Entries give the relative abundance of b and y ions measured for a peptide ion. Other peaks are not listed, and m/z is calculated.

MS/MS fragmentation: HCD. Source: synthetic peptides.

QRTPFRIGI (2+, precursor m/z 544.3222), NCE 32
132.102;14 <y1+>
189.123;35 <y2+>
285.167;35 <b2+>
302.207;11 <y3+>
351.719;32 <y6++>
386.215;16 <b3+>
393.722;57 <b6++>
450.264;5 <b7++>
458.309;11 <y4+>
478.775;65 <b8++>
480.293;8 <y8++>
605.377;14 <y5+>
630.336;16 <b5+>
702.430;100 <y6+>
803.477;95 <y7+>

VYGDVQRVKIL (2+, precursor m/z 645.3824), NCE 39
132.102;4 <y1+>
245.186;11 <y2+>
263.139;21 <b2+>
320.160;4 <b3+>
373.281;5 <y3+>
428.292;1 <y7++>
435.187;9 <b4+>
472.349;1 <y4+>
514.317;2 <y9++>
534.256;1 <b5+>
579.835;8 <b10++>
595.848;3 <y10++>
628.450;10 <y5+>
756.509;18 <y6+>
818.416;17 <b7+>
855.577;44 <y7+>
917.484;4 <b8+>
970.604;13 <y8+>
1027.626;100 <y9+>
1045.579;18 <b9+>
1190.689;29 <y10+>

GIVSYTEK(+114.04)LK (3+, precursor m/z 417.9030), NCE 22
147.113;11 <y1+>
171.113;53 <b2+>
260.197;12 <y2+>
270.181;11 <b3+>
316.192;1 <y4++>
357.213;3 <b4+>
366.716;7 <y5++>
448.248;44 <y6++>
491.764;49 <y7++>
502.335;25 <y3+>
520.277;1 <b5+>
541.298;100 <y8++>
553.298;3 <b9++>
597.840;1 <y9++>
621.324;3 <b6+>
631.377;35 <y4+>
732.425;74 <y5+>
895.488;46 <y6+>
982.520;35 <y7+>
992.505;3 <b8+>

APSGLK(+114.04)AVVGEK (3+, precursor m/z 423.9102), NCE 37
147.113;51 <y1+>
169.097;20 <b2+>
216.626;2 <y4++>
256.129;4 <b3+>
276.155;16 <y2+>
313.151;10 <b4+>
333.177;100 <y3+>
334.690;2 <b6++>
422.748;1 <y7++>
426.235;12 <b5+>
432.245;100 <y4+>
479.290;4 <y8++>
531.314;39 <y5+>
602.351;60 <y6+>
668.373;9 <b6+>
739.410;4 <b7+>
844.489;5 <y7+>
957.573;2 <y8+>
1014.594;1 <y9+>
1101.626;1 <y10+>

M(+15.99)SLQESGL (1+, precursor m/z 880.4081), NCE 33
132.102;3 <y1+>
189.123;9 <y2+>
235.075;79 <b2+>
276.155;10 <y3+>
348.159;100 <b3+>
405.198;4 <y4+>
476.217;33 <b4+>
533.257;13 <y5+>
605.260;16 <b5+>
692.292;3 <b6+>
749.313;3 <b7+>

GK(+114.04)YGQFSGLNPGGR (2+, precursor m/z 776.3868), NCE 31
175.119;6 <y1+>
232.140;3 <y2+>
289.162;7 <y3+>
300.167;34 <b2+>
386.215;86 <y4+>
463.230;32 <b3+>
500.258;32 <y5+>
520.251;6 <b4+>
613.342;7 <y6+>
626.807;3 <y12++>
648.310;9 <b5+>
670.363;32 <y7+>
747.876;6 <y13++>
757.395;65 <y8+>
795.378;9 <b6+>
882.410;4 <b7+>
904.464;68 <y9+>
939.432;2 <b8+>
1032.522;22 <y10+>
1052.516;6 <b9+>
1089.544;94 <y11+>
1166.559;9 <b10+>
1252.607;100 <y12+>